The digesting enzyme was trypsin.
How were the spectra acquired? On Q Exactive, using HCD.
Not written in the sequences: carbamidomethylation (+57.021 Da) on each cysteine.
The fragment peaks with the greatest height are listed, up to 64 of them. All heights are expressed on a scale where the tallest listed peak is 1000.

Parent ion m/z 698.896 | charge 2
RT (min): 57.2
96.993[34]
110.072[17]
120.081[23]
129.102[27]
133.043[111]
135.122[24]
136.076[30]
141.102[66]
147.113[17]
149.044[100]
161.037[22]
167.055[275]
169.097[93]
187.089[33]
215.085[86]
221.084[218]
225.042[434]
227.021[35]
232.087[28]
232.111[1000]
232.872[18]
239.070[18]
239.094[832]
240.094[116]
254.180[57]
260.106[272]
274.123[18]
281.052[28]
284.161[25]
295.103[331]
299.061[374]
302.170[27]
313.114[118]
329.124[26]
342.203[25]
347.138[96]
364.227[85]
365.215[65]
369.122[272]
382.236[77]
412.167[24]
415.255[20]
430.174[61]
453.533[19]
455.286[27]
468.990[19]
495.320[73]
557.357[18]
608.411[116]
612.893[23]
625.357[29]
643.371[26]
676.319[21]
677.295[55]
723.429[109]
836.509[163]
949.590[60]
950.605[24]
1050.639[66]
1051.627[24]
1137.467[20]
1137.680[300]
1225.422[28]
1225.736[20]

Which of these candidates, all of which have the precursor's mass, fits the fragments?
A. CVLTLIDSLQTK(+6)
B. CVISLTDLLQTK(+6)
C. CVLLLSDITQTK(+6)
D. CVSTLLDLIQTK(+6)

Answer D: CVSTLLDLIQTK(+6).

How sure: near certain, 99%
Peak identities:
mz,ion
133.043,a1
135.122,y1-18
232.111,a2
254.180,y2
260.106,b2
284.161,int STL-18
302.170,int STL
329.124,b3-18
342.203,int LLD
347.138,b3
364.227,y3-18
365.215,y3-17
382.236,y3
415.255,int STLL
430.174,b4-18
455.286,int LLDL
495.320,y4
608.411,y5
723.429,y6
836.509,y7
949.590,y8
1050.639,y9
1137.680,y10